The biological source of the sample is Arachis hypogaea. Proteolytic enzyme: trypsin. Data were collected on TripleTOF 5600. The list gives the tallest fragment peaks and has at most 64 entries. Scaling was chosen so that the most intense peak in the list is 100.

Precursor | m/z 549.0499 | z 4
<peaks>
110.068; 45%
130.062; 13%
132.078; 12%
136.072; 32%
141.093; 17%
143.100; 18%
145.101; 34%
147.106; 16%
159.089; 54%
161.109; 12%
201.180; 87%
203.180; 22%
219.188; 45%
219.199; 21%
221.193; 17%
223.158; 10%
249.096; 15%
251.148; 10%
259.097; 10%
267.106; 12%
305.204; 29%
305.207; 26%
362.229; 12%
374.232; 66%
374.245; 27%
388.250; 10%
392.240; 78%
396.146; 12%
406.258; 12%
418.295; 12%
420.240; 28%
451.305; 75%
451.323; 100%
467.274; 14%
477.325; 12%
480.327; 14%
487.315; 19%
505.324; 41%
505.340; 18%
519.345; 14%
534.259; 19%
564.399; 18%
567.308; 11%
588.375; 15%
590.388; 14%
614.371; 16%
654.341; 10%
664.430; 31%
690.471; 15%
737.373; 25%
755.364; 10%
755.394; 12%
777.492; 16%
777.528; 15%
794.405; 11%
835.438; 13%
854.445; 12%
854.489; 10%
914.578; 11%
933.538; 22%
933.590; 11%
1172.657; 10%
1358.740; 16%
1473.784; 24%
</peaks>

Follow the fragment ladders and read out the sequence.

The precursor is at m/z 549.0499, its charge is 4+, and its neutral mass is 2192.170 Da.

The y ladder begins at 19.018 (water plus a proton) and is read from the C-terminus:
y1 451.323: +432.305 = K(+304.21)
y3 664.430: +213.107 = tentatively G + R, or N + V, order unknown
y4 777.528: +113.098 = L/I
y5 914.578: +137.050 = H
y7 1172.657: +258.079 = possibly E + E
y8 1358.740: +186.083 = W
y9 1473.784: +115.044 = D
From the last y ion up to MH+: 719.39 = a gap, not read here

b ladder, read from the N-terminal end, beginning with a proton (1.007):
b1 392.240: +391.233 = S with the terminal +304.21
b2 505.324: +113.084 = L/I
b 835.438: +330.114 = a gap, not read here

Across the two ladders, b 505.324 to the complement of y 1473.784: 215.08 = tentatively N + T, or Q + S, order unknown

What the steps support is (itraq8)-SL<gap 215.08>DW<gap 258.079>HL<gap 213.107>K(itraq8); they leave the rest open. L = Leu or Ile.

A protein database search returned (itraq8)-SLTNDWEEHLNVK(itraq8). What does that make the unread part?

The gap of 215.08 is TN, calculated 215.091.
The gap of 258.079 is EE, calculated 258.085.
The gap of 213.107 is NV, calculated 213.111.
Total: 2192.169 Da calculated, 2192.170 Da from the precursor.

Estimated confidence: 99%
Annotation: 159.09 = imm(W); 392.24 = b1; 451.32 = y1; 477.33 = a2; 487.32 = b2-H2O; 505.32 = b2; 588.38 = b3-H2O; 664.43 = y3; 737.37 = y9^2; 777.53 = y4; 794.41 = y10^2; 835.44 = b5; 914.58 = y5; 1172.66 = y7; 1358.74 = y8; 1473.78 = y9